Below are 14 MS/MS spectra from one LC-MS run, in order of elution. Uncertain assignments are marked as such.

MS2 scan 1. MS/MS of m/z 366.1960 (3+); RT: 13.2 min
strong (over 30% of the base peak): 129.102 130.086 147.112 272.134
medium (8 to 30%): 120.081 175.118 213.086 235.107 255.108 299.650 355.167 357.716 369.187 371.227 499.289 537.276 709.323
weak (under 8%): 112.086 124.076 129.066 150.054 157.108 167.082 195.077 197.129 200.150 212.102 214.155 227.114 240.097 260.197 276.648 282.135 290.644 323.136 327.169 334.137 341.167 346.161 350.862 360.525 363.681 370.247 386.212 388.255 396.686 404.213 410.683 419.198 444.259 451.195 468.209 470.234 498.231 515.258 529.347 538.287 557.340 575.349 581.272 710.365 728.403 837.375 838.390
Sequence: RDPET(-h2o)QQIK [85%]
Share of listed intensity explained: 61% | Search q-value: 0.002 | Order not fixed by the main ion series: R1-D2
Matched peaks: y1 at 147.112; y2 at 260.197; y3 at 388.255; y6 at 728.403; b2 at 272.134; b3 at 369.187; b4 at 498.231; b5 at 581.272; b6 at 709.323; b6^2+ at 355.167; b7 at 837.375; b7^2+ at 419.198; y1-H2O at 129.102; y1-NH3 at 130.086; y3-H2O at 370.247; y3-NH3 at 371.227; y4-NH3 at 499.289; b2-NH3 at 255.108; b5-H2O^2+ at 282.135; b6-H2O^2+ at 346.161; b7-NH3^2+ at 410.683; a4 at 470.234; precursor-NH3^3+ at 360.525; int. T(-h2o)Q at 212.102; int. DP at 213.086; imm R-NH3 at 112.086

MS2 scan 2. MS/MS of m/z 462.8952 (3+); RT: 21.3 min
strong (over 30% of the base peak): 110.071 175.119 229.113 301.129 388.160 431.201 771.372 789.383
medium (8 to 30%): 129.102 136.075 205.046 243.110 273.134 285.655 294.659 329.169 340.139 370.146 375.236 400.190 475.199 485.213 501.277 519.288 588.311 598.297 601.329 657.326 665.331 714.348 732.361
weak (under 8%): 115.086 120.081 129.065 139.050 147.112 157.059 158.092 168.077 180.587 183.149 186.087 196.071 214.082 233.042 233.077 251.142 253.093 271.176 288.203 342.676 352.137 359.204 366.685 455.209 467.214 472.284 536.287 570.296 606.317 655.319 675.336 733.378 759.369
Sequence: HYSPIGGSS(-h2o)GSSIR [80%]; or HYSPIGGSSGS(-h2o)SIR [5%]
Matched peaks (first sequence): y1 at 175.119; y2 at 288.203; y3 at 375.236; y5 at 519.288; y6 at 588.311; y6^2+ at 294.659; y7 at 675.336; y8 at 732.361; y8^2+ at 366.685; y9 at 789.383; b2 at 301.129; b3 at 388.160; b4 at 485.213; b4^2+ at 243.110; b5 at 598.297; b6 at 655.319; b8^2+ at 400.190; y1-NH3 at 158.092; y2-NH3 at 271.176; y5-H2O at 501.277; y5-H2O^2+ at 251.142; y6-H2O at 570.296; y6-H2O^2+ at 285.655; y7-H2O at 657.326; y7-H2O^2+ at 329.169; y8-H2O at 714.348; y9-H2O at 771.372; a2 at 273.134; int. SS(-h2o)-CO at 129.065; int. SS(-h2o)-H2O at 139.050; int. SS(-h2o) at 157.059; int. GSS(-h2o)-H2O at 196.071; int. GSS(-h2o) at 214.082; imm H at 110.071; imm Y at 136.075

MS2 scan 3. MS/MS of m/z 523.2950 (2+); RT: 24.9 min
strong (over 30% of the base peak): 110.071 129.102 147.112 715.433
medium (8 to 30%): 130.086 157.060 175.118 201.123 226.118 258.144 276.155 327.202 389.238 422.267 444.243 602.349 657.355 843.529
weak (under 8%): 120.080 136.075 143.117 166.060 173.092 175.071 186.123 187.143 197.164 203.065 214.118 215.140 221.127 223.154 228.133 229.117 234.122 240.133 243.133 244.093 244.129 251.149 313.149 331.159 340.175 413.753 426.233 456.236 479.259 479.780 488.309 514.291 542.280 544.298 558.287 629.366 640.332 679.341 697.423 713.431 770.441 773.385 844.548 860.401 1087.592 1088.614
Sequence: SDKINVLEK [99%]
Share of listed intensity explained: 68% | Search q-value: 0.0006 | Termini: one end was not made by the enzyme | Order not fixed by the main ion series: none
Matched peaks: y1 at 147.112; y2 at 276.155; y3 at 389.238; y4 at 488.309; y5 at 602.349; y6 at 715.433; y7 at 843.529; y7^2+ at 422.267; y8^2+ at 479.780; b2 at 203.065; b3 at 331.159; b4 at 444.243; b5 at 558.287; b6 at 657.355; b7 at 770.441; y1-H2O at 129.102; y1-NH3 at 130.086; y2-H2O at 258.144; y6-H2O at 697.423; y7-NH3^2+ at 413.753; b3-H2O at 313.149; b4-H2O at 426.233; b6-NH3 at 640.332; a2 at 175.071; precursor-H2O^2+ at 514.291; int. NV-CO at 186.123; int. NV at 214.118; int. LE-CO at 215.140; int. IN at 228.133; int. LE at 243.133; int. DK at 244.129; int. INV at 327.202

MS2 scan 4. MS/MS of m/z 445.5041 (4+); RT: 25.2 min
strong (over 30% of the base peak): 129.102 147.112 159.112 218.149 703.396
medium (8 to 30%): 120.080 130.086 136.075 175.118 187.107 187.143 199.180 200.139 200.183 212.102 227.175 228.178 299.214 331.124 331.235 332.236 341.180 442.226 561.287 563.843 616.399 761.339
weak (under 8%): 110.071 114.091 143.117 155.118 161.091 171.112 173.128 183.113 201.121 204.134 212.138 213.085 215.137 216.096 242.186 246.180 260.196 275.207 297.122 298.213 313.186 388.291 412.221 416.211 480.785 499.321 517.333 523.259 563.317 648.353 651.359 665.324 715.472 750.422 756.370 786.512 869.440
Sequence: TGTVT(-h2o)PNPDKAVVEIKK [35%]; or T(-h2o)GTVTPNPDKAVVEIKK [25%]; or TGT(-h2o)VTPNPDKAVVEIKK [25%]
Matched peaks (first sequence): y1 at 147.112; y2 at 275.207; y3 at 388.291; y4 at 517.333; y5 at 616.399; y6 at 715.472; y7 at 786.512; y10^2+ at 563.843; b5 at 442.226; y1-H2O at 129.102; y1-NH3 at 130.086; y4-H2O at 499.321; b4-H2O at 341.180

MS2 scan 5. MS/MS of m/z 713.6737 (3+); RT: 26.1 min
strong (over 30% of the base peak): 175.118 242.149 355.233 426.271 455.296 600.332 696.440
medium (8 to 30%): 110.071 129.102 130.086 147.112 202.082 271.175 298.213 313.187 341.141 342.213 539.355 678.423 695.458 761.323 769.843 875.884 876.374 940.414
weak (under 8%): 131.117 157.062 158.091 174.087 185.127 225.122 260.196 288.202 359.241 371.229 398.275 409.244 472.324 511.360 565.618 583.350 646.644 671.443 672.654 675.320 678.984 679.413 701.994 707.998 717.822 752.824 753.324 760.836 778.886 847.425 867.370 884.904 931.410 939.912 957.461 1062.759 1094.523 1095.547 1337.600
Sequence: NSNEHNELLRDTDPDQIK as its M+1 isotope [90%]
Share of listed intensity explained: 25% | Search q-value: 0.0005 | Order not fixed by the main ion series: N1-S2, N3-E4, H5-D13, P14-D15
Matched peaks: y1 at 147.112; y2 at 260.196; y5 at 600.332; y14^2+ at 847.425; b2 at 202.082; b13^2+ at 769.843; b15^2+ at 875.884; b16^2+ at 939.912; y1-H2O at 129.102; y1-NH3 at 130.086; y3-NH3 at 371.229; b13-H2O^2+ at 760.836; b13-NH3^2+ at 761.323; b15-NH3^2+ at 867.370; a2 at 174.087; imm H at 110.071; b16^2+ isotope at 940.414

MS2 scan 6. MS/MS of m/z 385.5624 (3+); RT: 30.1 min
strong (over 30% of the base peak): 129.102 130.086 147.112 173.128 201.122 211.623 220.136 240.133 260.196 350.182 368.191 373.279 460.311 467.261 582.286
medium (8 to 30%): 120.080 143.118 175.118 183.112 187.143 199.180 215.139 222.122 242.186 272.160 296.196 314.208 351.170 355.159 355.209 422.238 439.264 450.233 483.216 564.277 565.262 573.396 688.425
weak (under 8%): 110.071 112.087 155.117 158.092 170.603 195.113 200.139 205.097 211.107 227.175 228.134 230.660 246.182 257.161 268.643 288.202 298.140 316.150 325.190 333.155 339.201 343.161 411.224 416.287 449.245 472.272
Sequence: (pyro)-EKQVDISLIK [75%]
Matched peaks: y1 at 147.112; y2 at 260.196; y3 at 373.279; y3^2+ at 187.143; y4 at 460.311; y4^2+ at 230.660; y5 at 573.396; y6 at 688.425; b2 at 240.133; b3 at 368.191; b4 at 467.261; b5 at 582.286; y1-H2O at 129.102; y1-NH3 at 130.086; y2-H2O at 242.186; b2-H2O at 222.122; b3-H2O at 350.182; b4-H2O at 449.245; b4-NH3 at 450.233; b5-H2O at 564.277; b5-NH3 at 565.262; a4 at 439.264; int. IS-CO at 173.128; int. IS-H2O at 183.112; int. LI-CO at 199.180; int. QV-CO at 200.139; int. IS at 201.122; int. LI at 227.175; int. QV at 228.134; int. KQ at 257.161; int. ISL-H2O at 296.196; int. DIS-H2O at 298.140; int. ISL at 314.208; int. DIS at 316.150; int. QVD at 343.161

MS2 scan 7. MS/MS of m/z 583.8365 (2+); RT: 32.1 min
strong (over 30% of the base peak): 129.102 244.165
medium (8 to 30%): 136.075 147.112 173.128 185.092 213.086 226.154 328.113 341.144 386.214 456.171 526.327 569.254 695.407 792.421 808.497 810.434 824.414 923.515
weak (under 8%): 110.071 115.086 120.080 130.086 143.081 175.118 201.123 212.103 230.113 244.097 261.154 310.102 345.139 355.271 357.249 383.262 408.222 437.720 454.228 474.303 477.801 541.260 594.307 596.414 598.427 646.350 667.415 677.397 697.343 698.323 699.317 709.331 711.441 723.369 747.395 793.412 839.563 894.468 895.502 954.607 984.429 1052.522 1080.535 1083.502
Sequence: DPDQIKLIPK [90%]
Share of listed intensity explained: 65% | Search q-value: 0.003 | Termini: one end was not made by the enzyme | Order not fixed by the main ion series: none
Matched peaks: y1 at 147.112; y2 at 244.165; y3 at 357.249; y5 at 598.427; y7 at 839.563; y8^2+ at 477.801; y9^2+ at 526.327; b2 at 213.086; b3 at 328.113; b4 at 456.171; b5 at 569.254; b6 at 697.343; b7 at 810.434; b8 at 923.515; y1-H2O at 129.102; y1-NH3 at 130.086; y2-H2O at 226.154; b3-H2O at 310.102; b7-H2O at 792.421; b7-NH3 at 793.412; a2 at 185.092; a5 at 541.260; int. PDQ at 341.144; int. IKL at 355.271; int. PDQI at 454.228; int. PDQIKL at 695.407

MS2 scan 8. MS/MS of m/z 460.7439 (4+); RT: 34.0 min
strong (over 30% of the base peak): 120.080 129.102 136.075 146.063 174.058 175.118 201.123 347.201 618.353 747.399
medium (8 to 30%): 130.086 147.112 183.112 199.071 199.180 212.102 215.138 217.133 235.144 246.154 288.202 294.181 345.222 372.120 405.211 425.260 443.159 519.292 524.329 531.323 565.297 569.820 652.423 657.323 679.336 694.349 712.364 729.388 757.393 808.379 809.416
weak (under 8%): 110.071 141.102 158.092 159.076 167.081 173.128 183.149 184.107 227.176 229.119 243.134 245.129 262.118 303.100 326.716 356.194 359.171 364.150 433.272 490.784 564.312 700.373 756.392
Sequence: DLPNFNTGDNVKVHLR as its M+1 isotope [99%]
Share of listed intensity explained: 29% | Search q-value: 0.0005 | Order not fixed by the main ion series: D1-L2, F5-N6, N10-V11
Matched peaks: y1 at 175.118; y2 at 288.202; y3 at 425.260; y4 at 524.329; y5 at 652.423; y5^2+ at 326.716; y7^2+ at 433.272; y8^2+ at 490.784; y9^2+ at 519.292; y10^2+ at 569.820; y12^2+ at 700.373; y13^2+ at 757.393; b2 at 229.119; y1-NH3 at 158.092; a2 at 201.123; int. PNF at 359.171; imm H at 110.071; imm F at 120.080

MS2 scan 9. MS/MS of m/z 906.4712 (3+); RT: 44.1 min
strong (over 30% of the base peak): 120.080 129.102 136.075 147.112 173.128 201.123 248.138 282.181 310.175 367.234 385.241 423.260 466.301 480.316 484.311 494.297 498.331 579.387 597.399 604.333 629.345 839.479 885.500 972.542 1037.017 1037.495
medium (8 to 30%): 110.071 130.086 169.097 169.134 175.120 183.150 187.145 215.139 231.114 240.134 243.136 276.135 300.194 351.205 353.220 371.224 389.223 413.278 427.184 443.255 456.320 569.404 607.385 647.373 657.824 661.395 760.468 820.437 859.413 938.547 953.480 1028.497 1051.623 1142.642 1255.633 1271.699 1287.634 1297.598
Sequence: QFLGGTSKPDVDSIEGLSPAISIEQK as its M+1 isotope [90%]
Share of listed intensity explained: 31% | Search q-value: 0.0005 | Order not fixed by the main ion series: Q1-F2, G4-I14, G16-L17, P19-I21, S22-Q25
Matched peaks: y1 at 147.112; y5 at 604.333; y8 at 885.500; y8^2+ at 443.255; y9 at 972.542; y11 at 1142.642; y12 at 1271.699; b2 at 276.135; b3 at 389.223; y1-H2O at 129.102; y1-NH3 at 130.086; b13-H2O^2+ at 657.824; a2 at 248.138; int. PAI at 282.181; int. PDVD at 427.184; imm F at 120.080

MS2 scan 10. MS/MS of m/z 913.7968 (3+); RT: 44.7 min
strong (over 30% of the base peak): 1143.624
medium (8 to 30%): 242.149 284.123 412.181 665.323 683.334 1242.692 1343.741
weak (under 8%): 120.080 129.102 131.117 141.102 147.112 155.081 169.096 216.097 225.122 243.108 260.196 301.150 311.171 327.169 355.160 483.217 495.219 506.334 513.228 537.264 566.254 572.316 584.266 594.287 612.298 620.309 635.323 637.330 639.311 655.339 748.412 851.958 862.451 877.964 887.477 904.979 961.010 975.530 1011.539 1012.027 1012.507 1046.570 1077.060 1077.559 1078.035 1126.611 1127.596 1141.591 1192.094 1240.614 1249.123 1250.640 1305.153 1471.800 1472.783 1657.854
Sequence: IQNTEMTFAGSRPIDIQTNDFVIK as its M+1 isotope [90%]
Share of listed intensity explained: 18% | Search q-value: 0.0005 | Order not fixed by the main ion series: I1-Q2, G10-D20, F21-V22
Matched peaks: y1 at 147.112; y2 at 260.196; y4 at 506.334; y15^2+ at 851.958; y16^2+ at 887.477; y17^2+ at 961.010; y18^2+ at 1011.539; y19^2+ at 1077.060; y20^2+ at 1141.591; y21^2+ at 1192.094; y22^2+ at 1249.123; b2 at 242.149; y1-H2O at 129.102; y22-NH3^2+ at 1240.614; b2-NH3 at 225.122; imm F at 120.080; y19^2+ isotope at 1077.559

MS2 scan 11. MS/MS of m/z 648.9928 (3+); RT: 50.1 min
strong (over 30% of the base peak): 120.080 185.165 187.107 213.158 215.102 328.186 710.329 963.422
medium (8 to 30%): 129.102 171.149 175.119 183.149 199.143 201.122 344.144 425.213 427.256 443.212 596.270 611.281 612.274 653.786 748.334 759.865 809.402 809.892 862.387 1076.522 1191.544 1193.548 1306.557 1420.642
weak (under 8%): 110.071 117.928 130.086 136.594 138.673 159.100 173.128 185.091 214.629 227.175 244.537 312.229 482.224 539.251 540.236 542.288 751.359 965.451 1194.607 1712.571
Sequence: no reliable match

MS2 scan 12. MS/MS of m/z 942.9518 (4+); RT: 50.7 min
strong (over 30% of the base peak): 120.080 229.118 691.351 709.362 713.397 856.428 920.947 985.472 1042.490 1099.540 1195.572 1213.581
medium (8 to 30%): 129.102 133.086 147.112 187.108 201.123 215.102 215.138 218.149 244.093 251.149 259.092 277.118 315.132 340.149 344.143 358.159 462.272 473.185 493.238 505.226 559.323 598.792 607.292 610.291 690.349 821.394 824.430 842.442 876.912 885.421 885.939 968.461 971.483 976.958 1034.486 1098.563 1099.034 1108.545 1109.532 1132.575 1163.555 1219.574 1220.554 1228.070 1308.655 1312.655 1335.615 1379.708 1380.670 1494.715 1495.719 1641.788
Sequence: LHNTGSVFEIDVEELNEAQFDAISHEEPGPPFAK as its M+2 isotope [99%]
Share of listed intensity explained: 90% | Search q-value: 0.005 | Order not fixed by the main ion series: L1-H2, N3-S6, N16-E17, P28-G29, P31-F32
Matched peaks: y1 at 147.112; y2 at 218.149; y4 at 462.272; y5 at 559.323; y7 at 713.397; y8 at 842.442; y9 at 971.483; y10 at 1108.545; y11 at 1195.572; y12 at 1308.655; y13 at 1379.708; y13^2+ at 690.349; y14 at 1494.715; y15 at 1641.788; y15^2+ at 821.394; y16^2+ at 885.421; y17^2+ at 920.947; y19^2+ at 1042.490; y20^2+ at 1099.034; y21^2+ at 1163.555; y22^2+ at 1228.070; b2 at 251.149; b6 at 610.291; b7 at 709.362; b8 at 856.428; b9 at 985.472; b9^2+ at 493.238; b10 at 1098.563; b11 at 1213.581; b11^2+ at 607.292; b12 at 1312.655; y1-H2O at 129.102; y2-NH3 at 201.123; y8-H2O at 824.430; y16-NH3^2+ at 876.912; y18-NH3^2+ at 976.958; b7-H2O at 691.351; int. SV at 187.108; int. DV at 215.102; int. ID at 229.118; int. NE at 244.093; int. EE at 259.092; int. FE at 277.118; int. NEA at 315.132; int. EID-H2O at 340.149; int. DVE at 344.143; int. EID at 358.159; int. DVEE at 473.185; int. FEID at 505.226; imm F at 120.080; y20^2+ isotope at 1099.540; y14 isotope at 1495.719

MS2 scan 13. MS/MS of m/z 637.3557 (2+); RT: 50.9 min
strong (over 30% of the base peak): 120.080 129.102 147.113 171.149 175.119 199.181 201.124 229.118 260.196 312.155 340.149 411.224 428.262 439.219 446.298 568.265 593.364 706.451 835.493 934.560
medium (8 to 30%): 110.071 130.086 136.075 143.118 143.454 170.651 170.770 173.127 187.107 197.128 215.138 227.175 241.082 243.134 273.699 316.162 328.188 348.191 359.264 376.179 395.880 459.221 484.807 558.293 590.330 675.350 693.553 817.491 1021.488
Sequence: (pyro)-EEVVEIFSVLK [75%]
Matched peaks: y1 at 147.113; y2 at 260.196; y3 at 359.264; y4 at 446.298; y5 at 593.364; y6 at 706.451; y7 at 835.493; y8 at 934.560; b2 at 241.082; b3 at 340.149; b4 at 439.219; b5 at 568.265; y1-H2O at 129.102; y1-NH3 at 130.086; a3 at 312.155; a4 at 411.224; int. SV at 187.107; int. EV-CO at 201.124; int. EI-CO at 215.138; int. EV at 229.118; int. EI at 243.134; int. EVV at 328.188; int. IFS at 348.191; imm F at 120.080

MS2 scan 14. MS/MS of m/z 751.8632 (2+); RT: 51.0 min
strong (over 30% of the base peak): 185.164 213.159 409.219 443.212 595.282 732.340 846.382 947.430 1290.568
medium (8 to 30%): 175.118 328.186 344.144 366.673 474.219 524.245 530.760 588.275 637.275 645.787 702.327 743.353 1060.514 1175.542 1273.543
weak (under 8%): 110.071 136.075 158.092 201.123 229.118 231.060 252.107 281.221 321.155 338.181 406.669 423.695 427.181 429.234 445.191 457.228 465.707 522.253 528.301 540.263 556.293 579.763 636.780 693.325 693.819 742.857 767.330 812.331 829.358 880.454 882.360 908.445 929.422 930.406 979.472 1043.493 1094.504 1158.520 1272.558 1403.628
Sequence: VIDDLTNHADAYR [99%]
Share of listed intensity explained: 96% | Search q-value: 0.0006 | Termini: one end was not made by the enzyme | Order not fixed by the main ion series: none
Matched peaks: y1 at 175.118; y2 at 338.181; y3 at 409.219; y4 at 524.245; y5 at 595.282; y6 at 732.340; y6^2+ at 366.673; y7 at 846.382; y7^2+ at 423.695; y8 at 947.430; y8^2+ at 474.219; y9 at 1060.514; y9^2+ at 530.760; y10 at 1175.542; y10^2+ at 588.275; y11 at 1290.568; y11^2+ at 645.787; y12^2+ at 702.327; b2 at 213.159; b3 at 328.186; b4 at 443.212; b5 at 556.293; b8 at 908.445; b9 at 979.472; b10 at 1094.504; y1-NH3 at 158.092; y2-NH3 at 321.155; y7-NH3 at 829.358; y8-H2O at 929.422; y8-NH3 at 930.406; y8-NH3^2+ at 465.707; y9-NH3 at 1043.493; y9-NH3^2+ at 522.253; y10-NH3 at 1158.520; y10-NH3^2+ at 579.763; y11-H2O at 1272.558; y11-NH3 at 1273.543; y11-H2O^2+ at 636.780; y11-NH3^2+ at 637.275; y12-H2O^2+ at 693.325; y12-NH3^2+ at 693.819; a2 at 185.164; a5 at 528.301; a8 at 880.454; precursor-H2O^2+ at 742.857; precursor-NH3^2+ at 743.353; int. ID-CO at 201.123; int. ID at 229.118; int. DD at 231.060; int. NH at 252.107; int. IDD at 344.144; int. DDLT at 445.191; int. IDDL at 457.228; imm H at 110.071; imm Y at 136.075

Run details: The digestion used trypsin. Instrument and fragmentation method: Orbitrap Exploris 480, HCD.